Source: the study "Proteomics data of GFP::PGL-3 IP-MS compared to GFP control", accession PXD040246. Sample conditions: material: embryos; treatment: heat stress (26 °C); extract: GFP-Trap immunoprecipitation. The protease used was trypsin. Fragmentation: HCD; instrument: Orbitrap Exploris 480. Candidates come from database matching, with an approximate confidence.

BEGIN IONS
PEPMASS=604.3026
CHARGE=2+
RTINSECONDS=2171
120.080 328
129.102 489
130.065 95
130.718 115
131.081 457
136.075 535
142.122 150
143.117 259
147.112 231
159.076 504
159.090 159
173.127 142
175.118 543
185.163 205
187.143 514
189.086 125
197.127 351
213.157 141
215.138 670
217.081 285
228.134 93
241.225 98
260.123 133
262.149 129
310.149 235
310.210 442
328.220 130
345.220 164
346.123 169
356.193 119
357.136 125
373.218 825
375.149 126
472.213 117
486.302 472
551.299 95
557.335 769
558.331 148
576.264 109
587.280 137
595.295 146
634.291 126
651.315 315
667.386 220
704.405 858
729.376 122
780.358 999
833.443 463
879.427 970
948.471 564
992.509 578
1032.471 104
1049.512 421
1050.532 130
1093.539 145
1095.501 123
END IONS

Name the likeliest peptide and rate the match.
SATDEFALPTR (prob. 0.99)

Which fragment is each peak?
120.080,F immonium
131.081,a2
159.076,b2
175.118,y1
260.123,b3
346.123,internal TDE
356.193,y3-NH3
357.136,b4-H2O
373.218,y3
375.149,b4
486.302,y4
557.335,y5
595.295,prec-H2O++
704.405,y6
833.443,y7
948.471,y8
1049.512,y9

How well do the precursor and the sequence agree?
Calc. m/z 604.3013, error +2.1 ppm.

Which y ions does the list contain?
y1, y3, y4, y5, y6, y7, y8 and y9.

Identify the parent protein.
Rho-GAP domain-containing protein (rga-4, A0A0K3AW57), residues 1011 to 1021.

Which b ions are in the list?
b2, b3 and b4.